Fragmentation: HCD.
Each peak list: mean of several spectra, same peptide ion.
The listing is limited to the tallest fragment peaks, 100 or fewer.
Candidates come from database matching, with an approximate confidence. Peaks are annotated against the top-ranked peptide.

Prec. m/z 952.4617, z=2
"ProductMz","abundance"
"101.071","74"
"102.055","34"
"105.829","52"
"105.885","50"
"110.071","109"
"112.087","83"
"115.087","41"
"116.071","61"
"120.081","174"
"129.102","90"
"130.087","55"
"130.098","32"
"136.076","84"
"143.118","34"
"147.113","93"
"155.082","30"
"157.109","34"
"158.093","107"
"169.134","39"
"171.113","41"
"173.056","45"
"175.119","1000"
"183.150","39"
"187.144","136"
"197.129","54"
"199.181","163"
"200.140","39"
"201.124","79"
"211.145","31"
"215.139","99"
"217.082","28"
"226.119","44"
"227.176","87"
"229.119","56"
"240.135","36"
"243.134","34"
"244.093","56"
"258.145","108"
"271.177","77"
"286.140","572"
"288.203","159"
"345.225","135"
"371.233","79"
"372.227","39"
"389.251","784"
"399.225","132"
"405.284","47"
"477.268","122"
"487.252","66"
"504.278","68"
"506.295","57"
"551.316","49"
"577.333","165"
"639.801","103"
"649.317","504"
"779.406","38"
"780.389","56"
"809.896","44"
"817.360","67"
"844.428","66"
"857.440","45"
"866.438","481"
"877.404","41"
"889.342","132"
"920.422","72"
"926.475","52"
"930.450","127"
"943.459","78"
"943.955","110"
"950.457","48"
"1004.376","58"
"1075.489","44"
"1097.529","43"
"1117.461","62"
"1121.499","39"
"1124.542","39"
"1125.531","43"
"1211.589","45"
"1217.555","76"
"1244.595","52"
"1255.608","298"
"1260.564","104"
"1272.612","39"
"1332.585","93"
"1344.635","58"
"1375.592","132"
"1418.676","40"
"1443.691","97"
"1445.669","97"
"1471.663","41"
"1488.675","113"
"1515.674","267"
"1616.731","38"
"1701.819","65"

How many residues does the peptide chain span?
Number of residues: 17.

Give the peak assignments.
101.071: Q immonium, 112.087: R-17 immonium, 120.081: F immonium, 157.109: y1-18, 158.093: y1-17, 173.056: b2, 175.119: y1, 187.144: TI-28 internal, 197.129: TI-18 internal, 199.181: II-28 internal, 201.124: DI-28 internal, 215.139: TI internal, 217.082: DT internal, 227.176: II internal, 229.119: DI internal, 244.093: QD internal, 258.145: a3, 271.177: y2-17, 286.140: b3, 288.203: y2, 371.233: a4, 372.227: y3-17, 389.251: y3, 399.225: b4, 477.268: IIID[Cation:Na] internal, 487.252: y4-17, 504.278: y4, 649.317: b6, 779.406: y6, 809.896: y14^2, 857.440: y15-18^2, 866.438: y15^2, 877.404: b9, 926.475: y7, 943.459: parent-18^2, 943.955: parent-17^2, 1124.542: y9-17, 1125.531: y9-17+i, 1255.608: y11, 1375.592: y12-17, 1488.675: y13-17, 1515.674: b14, 1616.731: b15

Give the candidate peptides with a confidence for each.
GDIIIDGGNTFFQDTIR + a sodium ion in place of a proton (+21.982 Da) (site open) - near certain

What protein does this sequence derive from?
6-phosphogluconate dehydrogenase, decarboxylating (gnd, P00350), residues 94 to 110.

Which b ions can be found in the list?
b2, b3, b4, b6, b9, b14 and b15.

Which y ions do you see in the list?
y1, y2, y3, y4, y6, y7, y11, y14 and y15.